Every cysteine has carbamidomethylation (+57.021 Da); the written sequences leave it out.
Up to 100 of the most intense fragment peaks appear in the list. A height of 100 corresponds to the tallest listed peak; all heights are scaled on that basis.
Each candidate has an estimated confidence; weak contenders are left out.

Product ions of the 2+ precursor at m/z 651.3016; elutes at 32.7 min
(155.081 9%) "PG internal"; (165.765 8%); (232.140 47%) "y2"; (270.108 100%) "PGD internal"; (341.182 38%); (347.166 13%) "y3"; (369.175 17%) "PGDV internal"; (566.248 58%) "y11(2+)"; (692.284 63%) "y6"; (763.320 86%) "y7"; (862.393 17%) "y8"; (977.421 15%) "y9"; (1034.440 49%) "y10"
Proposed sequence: VAPGDVATEDDGR
Confidence: firm
PTMs: none
Formula: C52H84N16O23
Calculated monoisotopic mass: 1300.5895 Da
Bonds covered: 8 of 12
Neutral mass: 1300.589 Da

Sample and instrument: Recorded for this sample: organism: Synechococcus sp; material: cells; medium: Aquil synthetic seawater. For digestion, trypsin was used. The mass spectrometer was Q Exactive.